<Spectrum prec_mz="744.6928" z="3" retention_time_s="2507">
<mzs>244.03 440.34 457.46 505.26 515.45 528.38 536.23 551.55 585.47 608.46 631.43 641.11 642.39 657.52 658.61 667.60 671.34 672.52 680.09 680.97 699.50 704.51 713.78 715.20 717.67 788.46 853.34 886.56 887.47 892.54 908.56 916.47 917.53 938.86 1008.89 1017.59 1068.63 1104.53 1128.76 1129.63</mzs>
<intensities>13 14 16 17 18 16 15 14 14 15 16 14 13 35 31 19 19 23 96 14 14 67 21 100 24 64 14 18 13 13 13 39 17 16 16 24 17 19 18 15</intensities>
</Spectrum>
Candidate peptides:
#1 SKIQKLESDVSTQM[Oxidation]E[Methyl]YC[Carbamidomethyl]R (80%)
#2 SKIQKLESDVSTQM[Oxidation]EYC[Carbamidomethyl]R[Methyl] (10%)
Same sequence; the site is what is uncertain.
Neutral mass: 2231.057 Da
Fragment matches, taking the likeliest candidate: y5 = 788.46, y6 = 916.47, y7 = 1017.59, y8 = 1104.53, b4 = 457.46, b5 = 585.47, b9^2 = 515.45, b10 = 1128.76, b11^2 = 608.46, b4-NH3 = 440.34, y6 13C = 917.53, b10 13C = 1129.63

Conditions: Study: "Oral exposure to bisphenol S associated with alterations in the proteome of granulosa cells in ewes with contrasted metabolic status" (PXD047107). Material from Ovis aries was analysed. Experimental condition: strain: Ile-de-France; material: granulosa cells from preovulatory follicles; fraction: gel band 2. Proteins were digested with trypsin. The instrument was LTQ Orbitrap Velos. Low-resolution MS/MS; allow 0.5 m/z on fragment masses.